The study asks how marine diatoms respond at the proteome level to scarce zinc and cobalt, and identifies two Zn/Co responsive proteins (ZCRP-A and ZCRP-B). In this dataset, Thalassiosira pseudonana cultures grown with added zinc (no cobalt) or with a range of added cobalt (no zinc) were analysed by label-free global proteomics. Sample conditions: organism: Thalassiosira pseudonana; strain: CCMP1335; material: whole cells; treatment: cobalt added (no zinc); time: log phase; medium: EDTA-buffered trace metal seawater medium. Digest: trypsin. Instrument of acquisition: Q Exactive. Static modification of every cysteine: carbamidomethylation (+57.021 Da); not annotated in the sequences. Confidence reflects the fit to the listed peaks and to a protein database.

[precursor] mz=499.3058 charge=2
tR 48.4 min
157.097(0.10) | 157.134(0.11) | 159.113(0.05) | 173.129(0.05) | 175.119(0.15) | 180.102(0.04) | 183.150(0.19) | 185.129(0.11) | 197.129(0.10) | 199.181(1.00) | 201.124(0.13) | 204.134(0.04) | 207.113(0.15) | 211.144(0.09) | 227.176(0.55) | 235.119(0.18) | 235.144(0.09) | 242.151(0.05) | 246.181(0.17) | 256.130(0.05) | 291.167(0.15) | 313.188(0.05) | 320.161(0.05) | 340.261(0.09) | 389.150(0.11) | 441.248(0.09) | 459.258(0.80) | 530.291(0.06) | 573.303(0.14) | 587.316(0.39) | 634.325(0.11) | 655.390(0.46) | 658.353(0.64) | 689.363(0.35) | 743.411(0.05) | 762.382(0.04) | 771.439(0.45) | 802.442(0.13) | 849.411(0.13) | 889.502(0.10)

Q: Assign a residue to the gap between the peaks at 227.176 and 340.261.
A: The spacing comes out at 113.085. That corresponds to leucine or isoleucine (L/I), residue mass 113.084.

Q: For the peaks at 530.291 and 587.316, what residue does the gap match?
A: gap=57.025; residue=glycine (G); residue mass=57.021

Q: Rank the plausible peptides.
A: LIIAGAPASGK (prob. 95%)

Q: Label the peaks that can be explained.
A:
204.134	y2 +GK
291.167	y3 +S
459.258	y5 +PA
530.291	y6 +A
587.316	y7 +G
658.353	y8 +A
771.439	y9 +I
227.176	b2 +LI
340.261	b3 +I
441.248	y5-H2O
199.181	a2
157.134	internal-IA-CO
185.129	internal-IA
242.151	internal-IAG
256.130	internal-PAS
313.188	internal-IAGA

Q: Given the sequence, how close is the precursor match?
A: Theoretical m/z = 499.3057, thus error = +0.3 ppm.

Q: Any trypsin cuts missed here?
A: No site was missed.